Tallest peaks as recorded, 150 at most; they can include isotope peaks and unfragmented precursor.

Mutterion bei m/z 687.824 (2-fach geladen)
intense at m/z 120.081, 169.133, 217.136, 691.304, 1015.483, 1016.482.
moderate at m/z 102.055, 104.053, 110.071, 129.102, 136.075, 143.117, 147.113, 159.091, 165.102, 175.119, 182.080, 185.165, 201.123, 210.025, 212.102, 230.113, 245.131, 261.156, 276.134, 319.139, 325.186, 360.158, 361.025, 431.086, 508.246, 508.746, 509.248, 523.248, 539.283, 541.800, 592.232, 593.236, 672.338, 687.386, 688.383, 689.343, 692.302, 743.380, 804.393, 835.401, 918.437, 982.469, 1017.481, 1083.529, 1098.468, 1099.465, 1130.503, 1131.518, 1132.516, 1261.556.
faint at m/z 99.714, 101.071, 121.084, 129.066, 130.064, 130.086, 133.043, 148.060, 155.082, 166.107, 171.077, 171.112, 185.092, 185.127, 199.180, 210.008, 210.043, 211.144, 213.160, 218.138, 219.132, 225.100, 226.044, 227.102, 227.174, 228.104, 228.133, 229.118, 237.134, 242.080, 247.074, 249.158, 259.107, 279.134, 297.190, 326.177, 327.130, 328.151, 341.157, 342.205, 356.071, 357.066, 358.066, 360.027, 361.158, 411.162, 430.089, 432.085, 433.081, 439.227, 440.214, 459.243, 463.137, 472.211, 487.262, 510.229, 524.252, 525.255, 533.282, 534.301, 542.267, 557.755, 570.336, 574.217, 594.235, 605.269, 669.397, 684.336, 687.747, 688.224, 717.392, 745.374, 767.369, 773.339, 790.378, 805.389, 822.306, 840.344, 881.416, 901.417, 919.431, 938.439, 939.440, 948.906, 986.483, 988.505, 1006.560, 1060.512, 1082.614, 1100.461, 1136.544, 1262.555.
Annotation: 182.080 y1+ +Y, 319.139 y2+ +H, 592.232 y5+ +GSE, 691.304 y6+ +V, 804.393 y7+ +I, 918.437 y8+ +N, 1015.483 y9+ +P, 508.246 y9++, 1130.503 y10+ +D, 1261.556 y11+ +M, 245.131 b2+ +IM, 360.158 b3+ +D, 684.336 b6+ +PNI, 217.136 a2+, 325.186 PNI internal, 327.130 DPN internal, 411.162 GSEH internal, 440.214 DPNI internal, 102.055 E immonium, 104.053 M immonium, 110.071 H immonium, 136.075 Y immonium, 218.138 a2+ isotope, 361.158 b3+ isotope, 508.746 y9++ isotope, 509.248 y9++ 2nd isotope, 593.236 y5+ isotope, 594.235 y5+ 2nd isotope, 692.302 y6+ isotope, 805.389 y7+ isotope, 1016.482 y9+ isotope, 1017.481 y9+ 2nd isotope, 1262.555 y11+ isotope
Proposed peptide: IMDPNIVGSEHY
Match probability: 0.99
Other contenders: none found
Modifications: none
Molecular formula: C60H91N15O20S
Explained intensity: 41%
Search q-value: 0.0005
Species: Homo sapiens
Neutral mass: 1373.633 Da
Termini: one end was not made by the enzyme
Order not fixed by the main ion series: G8-E10

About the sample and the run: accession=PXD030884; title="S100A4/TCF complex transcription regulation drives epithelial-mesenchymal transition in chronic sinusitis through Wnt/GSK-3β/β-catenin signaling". Source species: Homo sapiens. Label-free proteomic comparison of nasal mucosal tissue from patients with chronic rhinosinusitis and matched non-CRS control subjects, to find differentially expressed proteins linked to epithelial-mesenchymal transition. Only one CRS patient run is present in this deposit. Sample details: material: nasal mucosa tissue; clinical group: chronic rhinosinusitis. Proteolysis was carried out with trypsin. Instrument: Q Exactive HF, HCD.